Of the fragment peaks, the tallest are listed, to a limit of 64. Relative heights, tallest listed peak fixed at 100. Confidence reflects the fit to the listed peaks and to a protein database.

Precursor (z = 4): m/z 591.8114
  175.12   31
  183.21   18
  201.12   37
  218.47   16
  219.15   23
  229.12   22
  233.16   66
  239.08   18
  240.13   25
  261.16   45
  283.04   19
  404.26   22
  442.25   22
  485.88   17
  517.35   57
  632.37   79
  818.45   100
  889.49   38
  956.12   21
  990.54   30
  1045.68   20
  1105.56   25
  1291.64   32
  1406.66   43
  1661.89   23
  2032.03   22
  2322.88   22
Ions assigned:
818.45,y6+
632.37,y5+
233.16,a2+
517.35,y4+
261.16,b2+
1406.66,y11+
889.49,y7+
201.12,internal DI-CO
1291.64,y10+
175.12,y1+
990.54,y8+
1105.56,y9+
229.12,internal DI
404.26,y3+
Top candidate: IFVDIEKLDWDTAWDLTKR
Reliability: 0.99
Competing matches: nothing close
Mass error: +0.1 ppm | Explained intensity: 70% | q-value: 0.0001 | Taxon: Sparus aurata | Neutral mass: 2363.216 Da | Residues the ladder does not order: I1-F2, V3-L8, T17-K18

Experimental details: Sample source (organism): Sparus aurata. Sample details: material: liver; trial: overcrowding; time: 54 days. Protease used: trypsin. Instrument: Q Exactive.